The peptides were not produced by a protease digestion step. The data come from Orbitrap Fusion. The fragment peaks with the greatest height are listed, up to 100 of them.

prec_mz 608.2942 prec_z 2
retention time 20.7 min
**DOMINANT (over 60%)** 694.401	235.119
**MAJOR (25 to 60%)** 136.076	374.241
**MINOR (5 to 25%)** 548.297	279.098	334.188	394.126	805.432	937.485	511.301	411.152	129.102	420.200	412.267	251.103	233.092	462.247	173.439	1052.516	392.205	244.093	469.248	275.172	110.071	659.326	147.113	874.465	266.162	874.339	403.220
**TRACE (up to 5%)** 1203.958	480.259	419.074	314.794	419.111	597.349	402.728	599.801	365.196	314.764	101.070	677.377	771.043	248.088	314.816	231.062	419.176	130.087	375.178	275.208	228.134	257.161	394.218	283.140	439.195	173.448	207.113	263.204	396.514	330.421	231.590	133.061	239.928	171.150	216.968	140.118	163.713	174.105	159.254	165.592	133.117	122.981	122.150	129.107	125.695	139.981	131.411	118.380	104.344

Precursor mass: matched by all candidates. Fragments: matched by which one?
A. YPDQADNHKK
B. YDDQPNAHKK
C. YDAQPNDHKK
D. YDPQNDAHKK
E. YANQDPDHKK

Candidate B, YDDQPNAHKK. Matches among the b and y ions: 4 for A, 10 for B, 7 for C, 7 for D and 4 for E.

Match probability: 99%
Marked peaks:
| m/z | ion |
|---|---|
| 694.401 | y6 |
| 136.076 | imm. Y |
| 548.297 | int(PNAHK) |
| 279.098 | b2 |
| 394.126 | b3 |
| 805.432 | y7-NH3 |
| 937.485 | y8 |
| 129.102 | y1-H2O |
| 420.200 | int(PNAH) |
| 412.267 | y3 |
| 251.103 | a2 |
| 1052.516 | y9 |
| 244.093 | int(DQ) |
| 469.248 | y8++ |
| 110.071 | imm. H |
| 147.113 | y1 |
| 266.162 | int(HK) |
| 403.220 | y7-NH3++ |
| 597.349 | y5 |
| 101.070 | imm. Q |
| 677.377 | y6-NH3 |
| 231.062 | int(DD) |
| 130.087 | y1-NH3 |
| 275.208 | y2 |
| 283.140 | int(PNA) |